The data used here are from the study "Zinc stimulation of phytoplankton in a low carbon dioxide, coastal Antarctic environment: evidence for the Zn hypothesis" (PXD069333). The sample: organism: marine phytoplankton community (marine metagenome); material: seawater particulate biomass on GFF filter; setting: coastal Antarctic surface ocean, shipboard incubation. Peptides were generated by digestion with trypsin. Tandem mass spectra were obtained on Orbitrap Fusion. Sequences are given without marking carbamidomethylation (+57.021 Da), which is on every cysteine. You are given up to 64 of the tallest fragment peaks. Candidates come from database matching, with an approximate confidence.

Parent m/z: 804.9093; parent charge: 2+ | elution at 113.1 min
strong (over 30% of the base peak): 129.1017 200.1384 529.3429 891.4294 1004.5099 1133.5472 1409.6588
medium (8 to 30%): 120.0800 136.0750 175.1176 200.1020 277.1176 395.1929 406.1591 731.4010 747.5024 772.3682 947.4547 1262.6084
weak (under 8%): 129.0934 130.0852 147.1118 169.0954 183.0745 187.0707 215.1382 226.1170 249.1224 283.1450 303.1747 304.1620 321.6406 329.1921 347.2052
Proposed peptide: AKFEELCSDLIQR (confidence 99%)
PTMs: only the fixed ones | Molecular formula: C69H113N19O23S | Calculated mass: 1607.7977 Da | Precursor mass error: +3.9 ppm | Cleavages seen: 9 of 12 | Observed mass: 1607.804 Da
Fragment ions: immonium F 120.0800 | y1 175.1176 | b2 200.1384 | internal-FE-CO 249.1224 | internal-FE 277.1176 | y2 303.1747 | b3-H2O 329.1921 | b3 347.2052 | internal-FEE 406.1591 | y4 529.3429 | y6 731.4010 | y7 891.4294 | y8 1004.5099 | y9 1133.5472 | y10 1262.6084 | y11 1409.6588